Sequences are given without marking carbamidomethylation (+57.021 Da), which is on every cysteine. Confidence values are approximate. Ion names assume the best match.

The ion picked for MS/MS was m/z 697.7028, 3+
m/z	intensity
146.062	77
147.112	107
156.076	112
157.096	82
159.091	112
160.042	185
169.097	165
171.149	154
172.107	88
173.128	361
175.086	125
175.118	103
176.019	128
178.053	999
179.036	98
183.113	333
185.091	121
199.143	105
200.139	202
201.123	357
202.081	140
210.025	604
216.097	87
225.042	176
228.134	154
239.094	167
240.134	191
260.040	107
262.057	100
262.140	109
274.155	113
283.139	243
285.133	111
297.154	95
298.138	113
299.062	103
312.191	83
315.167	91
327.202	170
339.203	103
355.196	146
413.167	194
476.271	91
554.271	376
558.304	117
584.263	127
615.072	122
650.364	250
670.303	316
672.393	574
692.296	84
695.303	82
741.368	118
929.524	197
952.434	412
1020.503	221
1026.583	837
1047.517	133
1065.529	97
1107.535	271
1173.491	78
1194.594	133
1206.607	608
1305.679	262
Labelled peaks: 147.11 y1 +K, 262.14 y2 +D, 672.39 y6, 929.52 y9 +SGL, 1026.58 y10 +P, 355.20 b3 +KEP, 670.30 b6 +AED, 952.43 b9 +PGQ, 1065.53 b10 +L, 240.13 b2-H2O, 169.10 b3-H2O²⁺, 1047.52 b10-H2O, 327.20 a3, 283.14 int. PGQ, 298.14 int. EPA, 312.19 int. LPT, 339.20 int. QLP, 413.17 int. PAED
Sequence: KEPAEDPGQLPSGLPTLVDK
Probability: 0.90
Molecular formula: C92H151N23O32
Bonds covered: 8 of 19
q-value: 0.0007
Order not shown by the fragments: K1-P3, A4-D6, P7-Q9, S12-L14, P15-V18

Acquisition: The analysed material came from Mus musculus. Sample details: strain: C57BL/6J; material: testis; time: 8 weeks of age; extract: calmodulin immunoprecipitation eluate. Enzyme used for proteolysis: trypsin. Spectra were acquired on Q Exactive HF. The software merged each recognised isotope cluster into one peak at charge 1.